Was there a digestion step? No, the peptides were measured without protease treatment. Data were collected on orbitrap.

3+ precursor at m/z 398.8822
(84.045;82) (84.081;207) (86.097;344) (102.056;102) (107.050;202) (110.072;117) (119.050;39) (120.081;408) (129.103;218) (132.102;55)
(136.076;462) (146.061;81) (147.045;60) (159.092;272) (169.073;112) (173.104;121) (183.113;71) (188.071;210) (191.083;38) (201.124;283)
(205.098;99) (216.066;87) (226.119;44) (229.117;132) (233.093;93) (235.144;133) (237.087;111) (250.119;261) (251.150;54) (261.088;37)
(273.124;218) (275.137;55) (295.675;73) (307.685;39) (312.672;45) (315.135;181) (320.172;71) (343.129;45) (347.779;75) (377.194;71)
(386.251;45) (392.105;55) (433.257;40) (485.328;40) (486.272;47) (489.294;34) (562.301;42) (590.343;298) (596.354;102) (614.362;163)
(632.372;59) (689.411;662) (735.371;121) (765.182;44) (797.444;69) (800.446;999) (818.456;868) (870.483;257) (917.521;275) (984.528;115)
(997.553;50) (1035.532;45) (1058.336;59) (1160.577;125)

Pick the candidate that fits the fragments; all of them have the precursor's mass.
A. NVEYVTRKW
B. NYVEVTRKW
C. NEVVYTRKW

The answer is NYVEVTRKW, option B.

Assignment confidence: 0.99
Annotated peaks: 84.045 (Imm-E-H2O); 84.081 (Imm-K-NH3); 102.056 (Imm-E); 136.076 (Imm-Y); 159.092 (Imm-W); 183.113 (VT-H2O internal); 201.124 (VT internal); 205.098 (y1); 229.117 (VE internal); 250.119 (a2); 261.088 (b2-NH3); 295.675 (y4++); 386.251 (TRK internal); 486.272 (EVTR internal); 489.294 (y3); 590.343 (y4); 689.411 (y5); 800.446 (y6-H2O); 818.456 (y6); 917.521 (y7)